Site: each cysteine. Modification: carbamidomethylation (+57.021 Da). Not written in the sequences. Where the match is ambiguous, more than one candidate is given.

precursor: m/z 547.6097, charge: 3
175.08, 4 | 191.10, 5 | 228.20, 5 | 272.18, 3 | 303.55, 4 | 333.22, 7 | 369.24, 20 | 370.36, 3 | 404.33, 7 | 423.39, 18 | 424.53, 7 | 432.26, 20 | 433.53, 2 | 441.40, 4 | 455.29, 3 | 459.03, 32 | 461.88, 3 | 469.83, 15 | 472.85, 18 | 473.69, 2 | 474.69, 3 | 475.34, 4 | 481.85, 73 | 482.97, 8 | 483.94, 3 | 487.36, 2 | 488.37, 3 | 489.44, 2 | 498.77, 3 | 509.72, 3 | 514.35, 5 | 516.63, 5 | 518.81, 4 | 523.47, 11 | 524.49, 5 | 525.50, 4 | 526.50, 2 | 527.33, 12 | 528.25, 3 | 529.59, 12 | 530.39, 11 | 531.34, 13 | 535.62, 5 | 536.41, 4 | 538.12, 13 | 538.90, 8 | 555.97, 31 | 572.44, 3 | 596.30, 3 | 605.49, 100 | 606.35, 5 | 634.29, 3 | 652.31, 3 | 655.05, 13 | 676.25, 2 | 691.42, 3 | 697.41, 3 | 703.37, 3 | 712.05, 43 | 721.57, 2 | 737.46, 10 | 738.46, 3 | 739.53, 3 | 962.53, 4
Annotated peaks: 175.08 y1, 191.10 a2, 228.20 y2-H2O, 333.22 b3, 432.26 b4, 459.03 y5, 469.83 y10++, 527.33 y11++, 531.34 b5, 555.97 y12++, 572.44 y6, 605.49 y13++, 655.05 y14++, 703.37 b7, 712.05 y15++
Candidates, best first:
  AFNVVGDGN[+0.9840]GHIGVGAR [95%]
Molecular formula: C70H109N23O23 | Error: +0.4 ppm | Matched intensity: 48% | Backbone bonds with an ion: 9 of 16 | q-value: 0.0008 | Organism: Trypanosoma brucei | Observed mass: 1639.807 Da | Stretches of unproven order: A1-F2, G8-H11, G13-A16

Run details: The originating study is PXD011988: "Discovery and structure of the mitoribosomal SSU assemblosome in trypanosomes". Taxon: Trypanosoma brucei brucei TREU927. Recorded for this sample: strain: TREU927; material: affinity-purified mitoribosomal small subunit assembly intermediate. Protease: trypsin. Source instrument: LTQ Orbitrap Elite. Expect fragment mass errors of up to 0.5 m/z.